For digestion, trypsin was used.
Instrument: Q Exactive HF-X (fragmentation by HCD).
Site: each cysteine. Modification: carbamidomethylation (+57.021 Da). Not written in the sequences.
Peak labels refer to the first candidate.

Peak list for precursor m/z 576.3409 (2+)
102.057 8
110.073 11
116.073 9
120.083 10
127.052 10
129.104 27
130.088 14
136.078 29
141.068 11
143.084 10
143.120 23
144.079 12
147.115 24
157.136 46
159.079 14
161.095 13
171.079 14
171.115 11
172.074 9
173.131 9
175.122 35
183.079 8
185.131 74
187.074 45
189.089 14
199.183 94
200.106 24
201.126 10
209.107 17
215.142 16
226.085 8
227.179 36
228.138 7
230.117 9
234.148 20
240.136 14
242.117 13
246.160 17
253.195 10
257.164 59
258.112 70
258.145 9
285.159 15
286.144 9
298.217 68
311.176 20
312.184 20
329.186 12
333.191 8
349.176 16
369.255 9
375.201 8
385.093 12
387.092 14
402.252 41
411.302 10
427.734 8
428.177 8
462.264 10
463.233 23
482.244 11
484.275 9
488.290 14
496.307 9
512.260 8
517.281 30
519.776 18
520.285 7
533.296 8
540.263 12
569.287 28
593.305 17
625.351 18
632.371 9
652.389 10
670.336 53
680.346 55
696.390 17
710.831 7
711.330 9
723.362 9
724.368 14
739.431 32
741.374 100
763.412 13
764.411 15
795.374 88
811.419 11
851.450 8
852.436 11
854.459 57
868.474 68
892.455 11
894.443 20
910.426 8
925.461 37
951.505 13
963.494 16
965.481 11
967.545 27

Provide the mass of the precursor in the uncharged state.
M = (m/z − 1.00728) × 2 = 1150.667 Da.

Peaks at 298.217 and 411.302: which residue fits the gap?
Between the peaks lies a gap of 113.085, matching leucine or isoleucine (L/I), for which the residue mass is 113.084.

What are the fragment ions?
y1 +R = 175.122, y2 +H = 312.184, y4 +AE = 512.260, y5 +G = 569.287, y6 +T = 670.336, y7 +A = 741.374, y8 +I = 854.459, y8(2+) = 427.734, y9 +I = 967.545, y9(2+) = 484.275, b2 +AI = 185.131, b3 +I = 298.217, b4 +I = 411.302, y7-18 = 723.362, a2 = 157.136, internal ATG = 230.117, internal GAE = 258.112, immonium E = 102.057, immonium H = 110.073

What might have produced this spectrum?
AIIIATGAEHR, 0.99

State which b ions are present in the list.
b2, b3 and b4.

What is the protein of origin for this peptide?
Thioredoxin reductase (trxB, A0A2R7ZY51, Carnobacterium divergens), residues 108 to 118.

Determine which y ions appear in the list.
y1, y2, y4, y5, y6, y7, y8 and y9.

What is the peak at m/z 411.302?
m/z 411.302 is due to b4, that is, the first 4 residues (AIII), charge 1+.